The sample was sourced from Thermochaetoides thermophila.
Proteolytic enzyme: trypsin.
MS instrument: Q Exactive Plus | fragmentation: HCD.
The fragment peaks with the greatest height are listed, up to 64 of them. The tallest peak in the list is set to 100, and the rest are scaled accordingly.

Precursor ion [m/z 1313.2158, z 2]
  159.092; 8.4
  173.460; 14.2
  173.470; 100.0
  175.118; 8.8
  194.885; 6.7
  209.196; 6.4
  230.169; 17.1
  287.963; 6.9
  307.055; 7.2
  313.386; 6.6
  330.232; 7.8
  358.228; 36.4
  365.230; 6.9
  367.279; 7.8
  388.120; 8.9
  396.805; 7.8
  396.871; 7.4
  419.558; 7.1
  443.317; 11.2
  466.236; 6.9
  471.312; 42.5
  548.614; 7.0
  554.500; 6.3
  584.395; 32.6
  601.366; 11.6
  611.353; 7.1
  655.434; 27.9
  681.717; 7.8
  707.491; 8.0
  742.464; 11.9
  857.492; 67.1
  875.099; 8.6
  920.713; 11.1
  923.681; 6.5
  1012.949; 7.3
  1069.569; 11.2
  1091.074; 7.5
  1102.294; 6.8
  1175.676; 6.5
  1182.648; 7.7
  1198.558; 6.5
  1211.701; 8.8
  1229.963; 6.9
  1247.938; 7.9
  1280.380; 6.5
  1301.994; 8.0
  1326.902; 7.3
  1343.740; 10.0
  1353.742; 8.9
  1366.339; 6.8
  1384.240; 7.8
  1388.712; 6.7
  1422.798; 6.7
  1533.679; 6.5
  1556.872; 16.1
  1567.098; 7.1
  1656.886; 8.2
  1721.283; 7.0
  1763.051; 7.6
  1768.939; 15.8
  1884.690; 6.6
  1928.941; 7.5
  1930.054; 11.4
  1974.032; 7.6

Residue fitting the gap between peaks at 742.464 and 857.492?
The gap comes to 115.028. The residue that fits is aspartate (D), residue mass 115.027.

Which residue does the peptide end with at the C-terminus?
Residue: arginine (R).

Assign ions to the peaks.
* 175.12 = y(1)
* 601.37 = y(5)
* 1211.70 = y(11)
* 1556.87 = y(14)
* 1768.94 = y(16)
* 358.23 = b(1)
* 471.31 = b(2)
* 584.40 = b(3)
* 655.43 = b(4)
* 742.46 = b(5)
* 857.49 = b(6)
* 1069.57 = b(8)
* 1182.65 = b(9)
* 330.23 = a(1)
* 443.32 = a(2)
* 230.17 = tag ion

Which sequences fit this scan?
[TMT6plex]-QILASDPDITMPVATIEALIER - firm, 99%

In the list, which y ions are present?
y1, y5, y11, y14 and y16.

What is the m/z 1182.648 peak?
m/z 1182.648 is due to b(9), that is, the first 9 residues (QILASDPDI), charge 1+.

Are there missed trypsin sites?
The peptide contains none.

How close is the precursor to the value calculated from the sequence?
m/z (calc) = 1313.2222; error = -4.9 ppm.